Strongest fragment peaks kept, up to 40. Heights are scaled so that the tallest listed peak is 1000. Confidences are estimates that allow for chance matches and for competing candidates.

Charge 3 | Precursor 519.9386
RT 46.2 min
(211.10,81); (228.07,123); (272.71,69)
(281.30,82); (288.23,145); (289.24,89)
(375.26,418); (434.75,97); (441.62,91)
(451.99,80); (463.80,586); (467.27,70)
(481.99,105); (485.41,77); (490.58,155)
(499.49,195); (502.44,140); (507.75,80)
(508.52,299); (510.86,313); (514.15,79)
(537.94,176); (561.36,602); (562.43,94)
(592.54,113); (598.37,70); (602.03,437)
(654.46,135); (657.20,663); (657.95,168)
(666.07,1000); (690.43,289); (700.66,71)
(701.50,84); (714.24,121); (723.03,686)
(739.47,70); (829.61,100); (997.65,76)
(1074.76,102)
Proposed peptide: LNQKPSAEEWSIR (0.99)
PTMs: none; Mass error: -0.5 ppm; Share of listed intensity explained: 57%; Source protein: Uncharacterized protein YuaE (yuaE, O32078); Organism: Bacillus subtilis; Precursor neutral mass: 1556.794 Da
Fragment assignments: 666.07 y11++; 723.03 y12++; 561.36 y4+; 602.03 y10++; 375.26 y3+; 690.43 y5+; 499.49 b9++; 537.94 y9++; 288.23 y2+; 228.07 b2+; 592.54 b10++; 434.75 b8++; 562.43 y4+ M+1; 281.30 y4++; 211.10 b2-NH3+; 514.15 p-H2O+++; 997.65 b9+; 739.47 b7+; 467.27 b4-NH3+

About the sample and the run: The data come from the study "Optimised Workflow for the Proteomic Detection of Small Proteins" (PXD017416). Sample species: Bacillus subtilis subsp. subtilis str. 168. The sample: strain: 168 trp+; material: cells; extract: trypsin digest; method: LTQ Orbitrap Elite, CID. The proteins had been digested by trypsin. Peptides were fragmented with CID. Low-resolution MS/MS; allow 0.5 m/z on fragment masses.